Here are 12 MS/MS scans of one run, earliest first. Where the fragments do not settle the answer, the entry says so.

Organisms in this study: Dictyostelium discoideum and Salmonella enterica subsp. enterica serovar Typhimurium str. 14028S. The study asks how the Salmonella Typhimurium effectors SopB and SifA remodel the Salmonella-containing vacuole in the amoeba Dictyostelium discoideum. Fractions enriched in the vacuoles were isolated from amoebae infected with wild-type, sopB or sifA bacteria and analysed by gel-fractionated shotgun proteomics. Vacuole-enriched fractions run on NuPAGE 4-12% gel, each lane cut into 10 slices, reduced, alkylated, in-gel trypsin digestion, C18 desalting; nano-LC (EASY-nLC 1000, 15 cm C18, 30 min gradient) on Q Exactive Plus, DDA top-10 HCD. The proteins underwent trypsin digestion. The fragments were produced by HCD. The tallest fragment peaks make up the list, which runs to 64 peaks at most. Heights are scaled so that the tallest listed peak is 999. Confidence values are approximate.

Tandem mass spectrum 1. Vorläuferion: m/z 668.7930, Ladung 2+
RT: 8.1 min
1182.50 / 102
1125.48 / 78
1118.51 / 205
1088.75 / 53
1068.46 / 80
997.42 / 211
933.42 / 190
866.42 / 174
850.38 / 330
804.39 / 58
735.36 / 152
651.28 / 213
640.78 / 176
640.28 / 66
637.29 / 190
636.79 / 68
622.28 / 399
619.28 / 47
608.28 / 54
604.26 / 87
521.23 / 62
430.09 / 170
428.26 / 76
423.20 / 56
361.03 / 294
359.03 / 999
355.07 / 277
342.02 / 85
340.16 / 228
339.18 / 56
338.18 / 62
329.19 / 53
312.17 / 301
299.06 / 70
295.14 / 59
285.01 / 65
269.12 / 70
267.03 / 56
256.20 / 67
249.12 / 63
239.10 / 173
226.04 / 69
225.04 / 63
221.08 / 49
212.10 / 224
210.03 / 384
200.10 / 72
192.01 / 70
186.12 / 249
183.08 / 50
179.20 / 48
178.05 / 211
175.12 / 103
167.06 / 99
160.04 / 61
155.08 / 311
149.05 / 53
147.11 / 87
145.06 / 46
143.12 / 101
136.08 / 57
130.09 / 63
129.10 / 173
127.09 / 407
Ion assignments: 175.12 is y1 +R, 521.23 is y5, 622.28 is y6 +T, 735.36 is y7 +L, 850.38 is y8 +D, 997.42 is y9 +M[Oxidation], 1068.46 is y10 +A, 1125.48 is y11 +G, 1182.50 is y12 +G, 640.28 is y13^2+ +P, 155.08 is b2 +GP, 212.10 is b3 +G, 269.12 is b4 +G, 340.16 is b5 +A, 604.26 is y6-18, 933.42 is y9-64, 1118.51 is y12-64, 608.28 is y13-64^2+, 423.20 is b6-64, 127.09 is a2, 312.17 is a5, 636.79 is precursor-64^2+
Best match: GPGGAM[Oxidation]DLTSSGS[Formyl]R
Probability: 0.30
Close rivals: GPGGAM[Oxidation]DLTS[Formyl]SGSR [0.30]; GPGGAM[Oxidation]DLTSS[Formyl]GSR [0.30]
The site of the modification is ambiguous.
From protein: Probable succinyl-CoA:3-ketoacid coenzyme A transferase, mitochondrial (oxct1, Q54JD9) | Protein's organism: Dictyostelium discoideum

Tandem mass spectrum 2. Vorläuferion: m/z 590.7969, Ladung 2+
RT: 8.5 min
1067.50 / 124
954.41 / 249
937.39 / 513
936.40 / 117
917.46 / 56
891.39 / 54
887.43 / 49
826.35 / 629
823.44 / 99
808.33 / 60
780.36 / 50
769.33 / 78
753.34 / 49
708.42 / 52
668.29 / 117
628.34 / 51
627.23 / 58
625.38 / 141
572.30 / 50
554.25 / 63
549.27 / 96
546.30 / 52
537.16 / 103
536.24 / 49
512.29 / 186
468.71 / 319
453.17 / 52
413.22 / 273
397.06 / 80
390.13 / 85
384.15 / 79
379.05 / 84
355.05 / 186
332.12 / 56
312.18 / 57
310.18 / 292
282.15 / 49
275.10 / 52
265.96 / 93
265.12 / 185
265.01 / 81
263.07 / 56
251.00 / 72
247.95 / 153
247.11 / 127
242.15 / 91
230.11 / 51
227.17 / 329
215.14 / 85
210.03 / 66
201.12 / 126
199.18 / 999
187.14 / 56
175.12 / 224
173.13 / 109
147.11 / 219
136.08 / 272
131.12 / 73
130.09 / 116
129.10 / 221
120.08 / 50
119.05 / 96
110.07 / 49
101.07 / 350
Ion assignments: 147.11 is y1 +K, 310.18 is y2 +Y, 554.25 is y4 +S[Formyl]E, 668.29 is y5 +N, 769.33 is y6 +T, 826.35 is y7 +G, 954.41 is y8 +Q, 1067.50 is y9 +L, 227.17 is b2 +IL, 129.10 is y1-18, 130.09 is y1-17, 536.24 is y4-18, 936.40 is y8-18, 937.39 is y8-17, 468.71 is y8-18^2+, 199.18 is a2, 242.15 is int LQ, 101.07 is imm. Q, 136.08 is imm. Y
Best match: ILQGTNS[Formyl]EYK
Probability: 0.85
Close rivals: none in contention
Matched intensity: 56% | From protein: Inosine-5'-monophosphate dehydrogenase (impdh, Q54QQ0) | Protein's organism: Dictyostelium discoideum | Order not shown by the fragments: S7-E8

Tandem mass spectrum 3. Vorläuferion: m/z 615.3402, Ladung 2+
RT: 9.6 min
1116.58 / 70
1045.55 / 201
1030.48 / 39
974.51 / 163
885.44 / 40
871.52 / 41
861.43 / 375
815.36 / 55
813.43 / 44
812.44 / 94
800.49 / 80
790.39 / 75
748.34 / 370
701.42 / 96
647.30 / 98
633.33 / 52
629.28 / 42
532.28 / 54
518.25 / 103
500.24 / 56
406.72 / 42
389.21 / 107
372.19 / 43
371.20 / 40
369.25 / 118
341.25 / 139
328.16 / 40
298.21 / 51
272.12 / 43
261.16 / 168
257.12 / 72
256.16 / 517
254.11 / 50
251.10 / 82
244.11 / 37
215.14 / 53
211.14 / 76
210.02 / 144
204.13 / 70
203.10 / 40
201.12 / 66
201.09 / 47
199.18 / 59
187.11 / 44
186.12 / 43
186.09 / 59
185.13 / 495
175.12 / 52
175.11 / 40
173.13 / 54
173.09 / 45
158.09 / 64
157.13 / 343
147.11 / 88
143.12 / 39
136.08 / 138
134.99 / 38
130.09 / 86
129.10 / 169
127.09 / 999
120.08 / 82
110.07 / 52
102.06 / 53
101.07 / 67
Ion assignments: no assignments
Best match: unknown

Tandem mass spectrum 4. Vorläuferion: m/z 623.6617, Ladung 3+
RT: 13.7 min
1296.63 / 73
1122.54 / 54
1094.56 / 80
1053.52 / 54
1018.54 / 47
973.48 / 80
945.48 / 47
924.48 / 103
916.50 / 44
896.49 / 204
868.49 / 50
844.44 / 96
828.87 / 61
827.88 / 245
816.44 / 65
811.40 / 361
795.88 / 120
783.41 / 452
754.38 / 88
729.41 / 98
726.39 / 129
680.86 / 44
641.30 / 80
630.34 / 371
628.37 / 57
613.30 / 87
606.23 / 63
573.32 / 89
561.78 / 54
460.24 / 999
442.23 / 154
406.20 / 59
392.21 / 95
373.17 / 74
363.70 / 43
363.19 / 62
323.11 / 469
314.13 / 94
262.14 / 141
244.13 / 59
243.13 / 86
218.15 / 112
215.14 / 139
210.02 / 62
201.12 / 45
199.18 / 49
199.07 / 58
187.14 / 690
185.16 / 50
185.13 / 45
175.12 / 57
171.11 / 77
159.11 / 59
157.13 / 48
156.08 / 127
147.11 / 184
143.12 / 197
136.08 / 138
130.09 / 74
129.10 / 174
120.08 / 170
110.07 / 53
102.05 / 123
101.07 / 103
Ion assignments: 147.11 is y1 +K, 262.14 is y2 +D, 363.19 is y3 +T, 460.24 is y4 +P, 573.32 is y5 +I, 630.34 is y6 +G, 729.41 is y7 +V, 844.44 is y8 +S[Formyl], 973.48 is y9 +E, 613.30 is b6, 726.39 is b7 +L, 363.70 is b7^2+, 783.41 is b8 +G, 392.21 is b8^2+, 896.49 is b9 +L, 129.10 is y1-18, 130.09 is y1-17, 244.13 is y2-18, 442.23 is y4-18, 561.78 is b11-18^2+, 868.49 is a9, 143.12 is int GL-28, 171.11 is int GL, 215.14 is int LE-28, 243.13 is int LE, 314.13 is int PTD, 102.05 is imm. E
Best match: RPNTSGLGLES[Formyl]VGIPTDK
Probability: 0.65
Close rivals: RPNTS[Formyl]GLGLESVGIPTDK [0.05]
The site of the modification is ambiguous.

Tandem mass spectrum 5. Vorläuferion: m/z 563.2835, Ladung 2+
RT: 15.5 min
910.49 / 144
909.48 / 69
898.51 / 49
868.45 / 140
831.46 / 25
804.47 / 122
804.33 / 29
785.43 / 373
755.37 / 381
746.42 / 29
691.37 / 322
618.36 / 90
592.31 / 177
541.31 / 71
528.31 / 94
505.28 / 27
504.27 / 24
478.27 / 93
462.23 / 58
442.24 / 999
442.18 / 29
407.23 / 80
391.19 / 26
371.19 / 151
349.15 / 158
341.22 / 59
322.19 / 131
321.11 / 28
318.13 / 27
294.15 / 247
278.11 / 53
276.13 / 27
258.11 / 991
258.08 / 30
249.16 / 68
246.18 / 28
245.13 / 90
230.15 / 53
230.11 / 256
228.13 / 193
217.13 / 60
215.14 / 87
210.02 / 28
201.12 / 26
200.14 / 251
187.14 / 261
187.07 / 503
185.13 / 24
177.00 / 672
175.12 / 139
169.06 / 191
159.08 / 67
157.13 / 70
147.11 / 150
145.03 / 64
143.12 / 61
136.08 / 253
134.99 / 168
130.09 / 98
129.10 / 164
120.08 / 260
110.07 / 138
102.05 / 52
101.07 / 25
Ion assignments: 147.11 is y1 +K, 294.15 is y2 +M[Oxidation], 407.23 is y3 +I, 478.27 is y4 +A, 592.31 is y5 +N, 755.37 is y6 +Y, 868.45 is y7 +L, 187.07 is b2 +[Formyl]-SA, 258.11 is b3 +A, 371.19 is b4 +L, 129.10 is y1-18, 130.09 is y1-17, 230.15 is y2-64, 276.13 is y2-18, 528.31 is y5-64, 691.37 is y6-64, 169.06 is b2-18, 159.08 is a2, 230.11 is a3, 349.15 is int YNA, 391.19 is int LYN, 462.23 is int ALYN, 136.08 is imm. Y
Best match: [Formyl]-SAALYNAIM[Oxidation]K
Probability: 0.85
Close rivals: S[Formyl]AALYNAIM[Oxidation]K [0.05]
The site of the modification is ambiguous.
Matched intensity: 47% | From protein: Glutamate dehydrogenase, mitochondrial (gluD, Q54KB7) | Protein's organism: Dictyostelium discoideum | Order not shown by the fragments: S1-A2

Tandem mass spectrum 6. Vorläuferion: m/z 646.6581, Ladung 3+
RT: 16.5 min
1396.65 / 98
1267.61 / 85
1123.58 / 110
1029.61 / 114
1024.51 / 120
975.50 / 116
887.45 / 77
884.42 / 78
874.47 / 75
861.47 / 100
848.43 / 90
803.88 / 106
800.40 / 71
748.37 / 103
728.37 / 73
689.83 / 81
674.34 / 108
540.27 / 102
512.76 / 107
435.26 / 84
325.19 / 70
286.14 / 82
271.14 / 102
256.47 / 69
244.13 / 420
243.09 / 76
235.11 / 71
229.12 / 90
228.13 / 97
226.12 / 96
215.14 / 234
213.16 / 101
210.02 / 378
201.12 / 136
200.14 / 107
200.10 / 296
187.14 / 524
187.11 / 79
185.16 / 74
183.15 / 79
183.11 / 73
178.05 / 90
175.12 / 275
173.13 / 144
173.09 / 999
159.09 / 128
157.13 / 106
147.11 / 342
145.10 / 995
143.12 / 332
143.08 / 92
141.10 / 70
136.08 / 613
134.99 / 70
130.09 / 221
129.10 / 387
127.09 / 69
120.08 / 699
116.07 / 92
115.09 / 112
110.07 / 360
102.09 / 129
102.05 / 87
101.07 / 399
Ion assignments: 147.11 is y1 +K, 540.27 is y4 +SYE[Methyl], 887.45 is y7 +SLF, 1024.51 is y8 +H, 512.76 is y8^2+, 1123.58 is y9 +V, 1267.61 is y11 +GS, 1396.65 is y12 +E, 748.37 is y13^2+ +V, 173.09 is b2 +TA, 244.13 is b3 +A, 728.37 is b8, 129.10 is y1-18, 130.09 is y1-17, 689.83 is y12-18^2+, 803.88 is y14-17^2+, 226.12 is b3-18, 145.10 is a2, 115.09 is int AA-28, 143.08 is int AA, 173.13 is int SL-28, 183.11 is int SL-18, 187.11 is int SV, 200.10 is int AQ, 200.14 is int QV-28, 201.12 is int SL, 228.13 is int QV, 229.12 is int VE, 235.11 is int FS, 271.14 is int AAQ, 286.14 is int VEG, 101.07 is imm. Q, 102.05 is imm. E, 110.07 is imm. H, 120.08 is imm. F, 136.08 is imm. Y
Best match: TAAAQVEGSVHSLFSYE[Methyl]K
Probability: 0.85
Close rivals: none in contention
Matched intensity: 68% | From protein: Inosine-5'-monophosphate dehydrogenase (impdh, Q54QQ0) | Protein's organism: Dictyostelium discoideum | Order not shown by the fragments: T1-A2, A4-Q5, S12-F14, S15-E17

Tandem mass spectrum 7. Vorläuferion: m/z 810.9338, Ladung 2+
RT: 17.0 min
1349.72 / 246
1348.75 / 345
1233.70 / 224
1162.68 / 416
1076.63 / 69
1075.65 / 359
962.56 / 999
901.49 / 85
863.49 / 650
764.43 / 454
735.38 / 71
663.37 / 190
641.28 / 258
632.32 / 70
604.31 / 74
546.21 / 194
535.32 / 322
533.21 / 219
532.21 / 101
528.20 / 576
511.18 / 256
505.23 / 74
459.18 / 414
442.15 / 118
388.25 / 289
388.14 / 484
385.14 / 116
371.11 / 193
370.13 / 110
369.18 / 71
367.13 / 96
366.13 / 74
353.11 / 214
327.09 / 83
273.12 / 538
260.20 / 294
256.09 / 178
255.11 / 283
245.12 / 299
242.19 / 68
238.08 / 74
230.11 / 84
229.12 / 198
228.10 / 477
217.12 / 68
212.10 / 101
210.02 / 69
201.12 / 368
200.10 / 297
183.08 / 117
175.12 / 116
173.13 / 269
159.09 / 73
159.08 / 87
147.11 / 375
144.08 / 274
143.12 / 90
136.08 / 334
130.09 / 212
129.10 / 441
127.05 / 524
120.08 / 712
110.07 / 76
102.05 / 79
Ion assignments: 147.11 is y1 +K, 260.20 is y2 +I, 388.25 is y4 +GA, 535.32 is y5 +F, 663.37 is y6 +Q, 764.43 is y7 +T, 863.49 is y8 +V, 962.56 is y9 +V, 1075.65 is y10 +I, 1162.68 is y11 +S, 1233.70 is y12 +A, 1348.75 is y13 +D, 273.12 is b2 +[Carbamidomethyl]-NT, 388.14 is b3 +D, 459.18 is b4 +A, 546.21 is b5 +S, 129.10 is y1-18, 130.09 is y1-17, 242.19 is y2-18, 255.11 is b2-18, 256.09 is b2-17, 370.13 is b3-18, 371.11 is b3-17, 442.15 is b4-17, 528.20 is b5-18, 641.28 is b6-18, 144.08 is a1, 245.12 is a2, 159.08 is int AS, 173.13 is int SI-28, 201.12 is int SI, 212.10 is int TQ-18, 230.11 is int TQ, 120.08 is imm. F
Best match: [Carbamidomethyl]-NTDASIVVTQFGAIK
Probability: 0.65
Close rivals: none in contention

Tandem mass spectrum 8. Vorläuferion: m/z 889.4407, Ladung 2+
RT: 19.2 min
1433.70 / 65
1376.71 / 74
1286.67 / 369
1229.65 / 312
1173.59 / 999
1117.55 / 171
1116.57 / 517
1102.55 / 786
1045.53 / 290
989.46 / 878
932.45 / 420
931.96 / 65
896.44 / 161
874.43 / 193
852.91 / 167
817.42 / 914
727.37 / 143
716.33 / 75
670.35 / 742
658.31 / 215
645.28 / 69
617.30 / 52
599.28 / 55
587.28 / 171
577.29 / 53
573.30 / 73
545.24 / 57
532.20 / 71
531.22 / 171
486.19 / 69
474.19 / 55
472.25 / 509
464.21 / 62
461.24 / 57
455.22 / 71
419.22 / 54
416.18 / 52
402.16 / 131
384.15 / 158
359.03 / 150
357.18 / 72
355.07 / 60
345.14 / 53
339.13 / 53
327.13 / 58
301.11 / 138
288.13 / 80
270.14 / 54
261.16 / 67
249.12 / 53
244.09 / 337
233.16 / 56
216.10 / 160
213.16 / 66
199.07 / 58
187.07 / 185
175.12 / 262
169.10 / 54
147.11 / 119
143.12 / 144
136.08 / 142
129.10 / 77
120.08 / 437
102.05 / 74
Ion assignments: 175.12 is y1 +R, 472.25 is y4 +PAE, 573.30 is y5 +T, 670.35 is y6 +P, 817.42 is y7 +F, 932.45 is y8 +D, 1045.53 is y9 +I, 1116.57 is y10 +A, 1229.65 is y11 +L, 1376.71 is y12 +F, 244.09 is b2 +GE[Carbamidomethyl], 301.11 is b3 +G, 402.16 is b4 +T, 455.22 is y4-17, 384.15 is b4-18, 531.22 is b5-18, 216.10 is a2, 169.10 is int PA, 233.16 is int FL-28, 249.12 is int TF, 261.16 is int FL, 102.05 is imm. E, 120.08 is imm. F
Best match: GE[Carbamidomethyl]GTFLAIDFPTPAER
Probability: 0.40
Close rivals: [Carbamidomethyl]-GEGTFLAIDFPTPAER [0.25]
The site of the modification is ambiguous.

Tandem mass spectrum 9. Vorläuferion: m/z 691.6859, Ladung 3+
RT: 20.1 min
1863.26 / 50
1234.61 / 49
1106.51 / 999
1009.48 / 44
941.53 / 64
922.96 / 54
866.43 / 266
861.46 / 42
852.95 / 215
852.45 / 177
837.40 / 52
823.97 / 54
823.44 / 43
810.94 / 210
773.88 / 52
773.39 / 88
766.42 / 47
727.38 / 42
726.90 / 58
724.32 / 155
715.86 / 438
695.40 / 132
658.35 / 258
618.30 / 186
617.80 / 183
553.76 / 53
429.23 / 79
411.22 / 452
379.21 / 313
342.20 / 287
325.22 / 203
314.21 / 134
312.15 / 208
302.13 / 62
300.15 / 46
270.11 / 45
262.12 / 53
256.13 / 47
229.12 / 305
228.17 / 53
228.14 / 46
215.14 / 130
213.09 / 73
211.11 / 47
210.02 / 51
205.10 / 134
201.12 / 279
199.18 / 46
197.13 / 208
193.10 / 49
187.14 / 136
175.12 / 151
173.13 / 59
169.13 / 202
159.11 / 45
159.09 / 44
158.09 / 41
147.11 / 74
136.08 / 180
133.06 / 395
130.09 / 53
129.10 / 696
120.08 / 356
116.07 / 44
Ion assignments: 175.12 is y1 +R, 379.21 is y3 +GF, 724.32 is y6 +TED, 837.40 is y7 +I, 1106.51 is y10 +PGD, 553.76 is y10^2+, 1234.61 is y11 +K, 617.80 is y11^2+, 715.86 is y13^2+ +PV, 773.39 is y14^2+ +D, 866.43 is y16^2+ +SV, 922.96 is y17^2+ +L, 229.12 is b2 +[Formyl]-SL, 342.20 is b3 +L, 429.23 is b4 +S, 158.09 is y1-17, 211.11 is b2-18, 411.22 is b4-18, 201.12 is a2, 314.21 is a3, 169.13 is int PV-28, 187.14 is int IT-28, 197.13 is int PV, 205.10 is int GF, 213.09 is int DP, 215.14 is int IT, 228.17 is int VK, 270.11 is int PGD, 302.13 is int SVD, 312.15 is int VDP, 325.22 is int PVK, 120.08 is imm. F, 618.30 is y11^2+ M+1
Best match: [Formyl]-SLLSVDPVKPGDITEDGFR
Probability: 0.75
Close rivals: S[Formyl]LLSVDPVKPGDITEDGFR [0.15]
The site of the modification is ambiguous.
From protein: Malate synthase (masA, Q8T2K9) | Protein's organism: Dictyostelium discoideum

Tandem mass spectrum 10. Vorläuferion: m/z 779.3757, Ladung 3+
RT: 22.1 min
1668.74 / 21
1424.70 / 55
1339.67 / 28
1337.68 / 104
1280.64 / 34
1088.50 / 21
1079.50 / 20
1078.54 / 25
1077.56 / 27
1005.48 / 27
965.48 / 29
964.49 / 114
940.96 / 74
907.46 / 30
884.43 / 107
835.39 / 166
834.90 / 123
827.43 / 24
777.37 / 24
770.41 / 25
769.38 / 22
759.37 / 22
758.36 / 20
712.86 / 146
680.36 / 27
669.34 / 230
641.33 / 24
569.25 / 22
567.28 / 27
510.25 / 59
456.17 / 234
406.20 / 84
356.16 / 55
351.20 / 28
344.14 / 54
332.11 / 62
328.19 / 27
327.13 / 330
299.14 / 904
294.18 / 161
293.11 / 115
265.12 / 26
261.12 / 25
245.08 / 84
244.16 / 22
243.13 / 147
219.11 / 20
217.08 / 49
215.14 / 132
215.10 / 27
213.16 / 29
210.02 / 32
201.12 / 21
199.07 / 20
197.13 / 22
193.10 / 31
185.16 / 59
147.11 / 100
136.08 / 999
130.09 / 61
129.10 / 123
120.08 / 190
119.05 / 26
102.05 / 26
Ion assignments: 147.11 is y1 +K, 294.18 is y2 +F, 567.28 is y4 +SE[Carbamidomethyl], 680.36 is y5 +L, 827.43 is y6 +F, 964.49 is y7 +H, 1077.56 is y8 +I, 1337.68 is y10 +PY, 669.34 is y10^2+, 1424.70 is y11 +S, 712.86 is y11^2+, 777.37 is y12^2+ +E, 834.90 is y13^2+ +D, 884.43 is y14^2+ +V, 940.96 is y15^2+ +L, 1005.48 is y16^2+ +E, 327.13 is b2 +YY, 456.17 is b3 +E, 569.25 is b4 +L, 129.10 is y1-18, 130.09 is y1-17, 299.14 is a2, 185.16 is int LV-28, 199.07 is int ES-18, 201.12 is int LS, 213.16 is int LV, 215.10 is int VD, 215.14 is int EL-28, 217.08 is int ES, 243.13 is int EL, 245.08 is int DE, 261.12 is int PY, 265.12 is int YE-28, 293.11 is int YE, 328.19 is int LVD, 332.11 is int DES, 344.14 is int VDE, 406.20 is int YEL, 102.05 is imm. E, 120.08 is imm. F, 136.08 is imm. Y, 835.39 is y13^2+ M+1
Best match: YYELVDESPYIHFLSE[Carbamidomethyl]FK
Probability: 0.60
Close rivals: YYELVDESPYIH[Carbamidomethyl]FLSEFK [0.05]
The site of the modification is ambiguous.

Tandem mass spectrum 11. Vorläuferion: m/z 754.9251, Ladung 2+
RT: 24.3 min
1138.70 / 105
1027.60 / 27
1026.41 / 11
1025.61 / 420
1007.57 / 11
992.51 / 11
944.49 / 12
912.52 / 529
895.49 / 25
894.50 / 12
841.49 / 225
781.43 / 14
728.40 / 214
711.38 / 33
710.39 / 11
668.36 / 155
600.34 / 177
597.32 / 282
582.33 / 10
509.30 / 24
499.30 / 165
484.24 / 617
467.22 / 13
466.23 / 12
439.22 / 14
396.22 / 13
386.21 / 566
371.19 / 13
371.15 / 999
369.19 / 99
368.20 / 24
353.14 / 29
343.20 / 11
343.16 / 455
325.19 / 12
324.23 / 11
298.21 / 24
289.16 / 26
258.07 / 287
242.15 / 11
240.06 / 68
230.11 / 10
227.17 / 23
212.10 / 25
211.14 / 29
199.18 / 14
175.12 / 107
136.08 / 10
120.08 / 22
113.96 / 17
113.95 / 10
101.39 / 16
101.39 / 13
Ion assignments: 175.12 is y1 +R, 289.16 is y2 +N, 386.21 is y3 +P, 499.30 is y4 +L, 600.34 is y5 +T, 728.40 is y6 +Q, 841.49 is y7 +L, 912.52 is y8 +A, 1025.61 is y9 +I, 1138.70 is y10 +L, 258.07 is b2 +[Formyl]-DN, 371.15 is b3 +L, 484.24 is b4 +L, 597.32 is b5 +I, 668.36 is b6 +A, 368.20 is y3-18, 369.19 is y3-17, 582.33 is y5-18, 710.39 is y6-18, 711.38 is y6-17, 895.49 is y8-17, 240.06 is b2-18, 353.14 is b3-18, 466.23 is b4-18, 467.22 is b4-17, 343.16 is a3, 199.18 is int LL-28, 211.14 is int LP, 212.10 is int PN, 227.17 is int LL, 230.11 is int QT, 242.15 is int LQ, 298.21 is int LIA, 325.19 is int LPN, 343.20 is int LQT
Best match: [Formyl]-DNLLIALQTLPNR
Probability: 0.90
Close rivals: none in contention
Matched intensity: 96% | From protein: Mitochondrial-processing peptidase subunit alpha-2 (mppA2, Q54F93) | Protein's organism: Dictyostelium discoideum | Order not shown by the fragments: D1-N2

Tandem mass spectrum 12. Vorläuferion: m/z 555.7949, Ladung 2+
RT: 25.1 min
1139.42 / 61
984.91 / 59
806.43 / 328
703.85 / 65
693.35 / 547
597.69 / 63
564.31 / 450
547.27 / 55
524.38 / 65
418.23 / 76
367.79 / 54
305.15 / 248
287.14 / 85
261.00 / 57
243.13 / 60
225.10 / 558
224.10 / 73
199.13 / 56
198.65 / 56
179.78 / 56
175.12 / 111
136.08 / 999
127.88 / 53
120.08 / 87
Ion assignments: 175.12 is y1 +R, 564.31 is y4 +FLE, 693.35 is y5 +E, 806.43 is y6 +L, 305.15 is b2 +[Formyl]-LY, 418.23 is b3 +L, 547.27 is b4 +E, 287.14 is b2-18, 243.13 is int LE, 120.08 is imm. F, 136.08 is imm. Y
Best match: [Formyl]-LYLEFLER
Probability: 0.85
Close rivals: none in contention
Matched intensity: 70% | From protein: V-type proton ATPase subunit B (vatB, Q76NU1) | Protein's organism: Dictyostelium discoideum | Order not shown by the fragments: L1-Y2, F5-E7